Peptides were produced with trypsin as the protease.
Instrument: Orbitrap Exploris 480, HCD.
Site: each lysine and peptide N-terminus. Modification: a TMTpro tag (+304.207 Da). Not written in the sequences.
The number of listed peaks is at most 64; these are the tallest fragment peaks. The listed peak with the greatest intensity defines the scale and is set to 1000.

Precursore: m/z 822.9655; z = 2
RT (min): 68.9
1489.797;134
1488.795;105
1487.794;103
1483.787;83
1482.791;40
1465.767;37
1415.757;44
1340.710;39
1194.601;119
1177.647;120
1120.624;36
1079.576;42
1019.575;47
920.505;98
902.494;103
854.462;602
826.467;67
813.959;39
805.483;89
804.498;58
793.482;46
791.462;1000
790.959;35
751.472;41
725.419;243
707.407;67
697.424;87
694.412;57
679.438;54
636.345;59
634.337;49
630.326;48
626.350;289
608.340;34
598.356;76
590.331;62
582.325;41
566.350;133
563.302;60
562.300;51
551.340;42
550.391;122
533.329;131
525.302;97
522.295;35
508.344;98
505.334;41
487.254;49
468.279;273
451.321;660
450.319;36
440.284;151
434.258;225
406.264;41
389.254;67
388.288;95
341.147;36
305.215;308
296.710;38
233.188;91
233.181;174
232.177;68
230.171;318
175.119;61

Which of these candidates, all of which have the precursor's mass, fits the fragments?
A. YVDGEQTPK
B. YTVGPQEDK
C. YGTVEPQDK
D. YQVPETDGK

YGTVEPQDK, listed as C.

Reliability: 99%
Peak identities:
y4	791.462
y1	451.321
b5	854.462
whole tag	305.215
b3	626.350
b1	468.279
b4	725.419
a1	440.284
y2	566.350
y8	1177.647
b8	1194.601
y5-H2O	902.494
y5	920.505
b2	525.302
a4	697.424
a3	598.356
b4-H2O	707.407
a5	826.467
y3	694.412
y6	1019.575
b7	1079.576
precursor-H2O²⁺	813.959
internal PQD	341.147
y7	1120.624
b3-H2O	608.340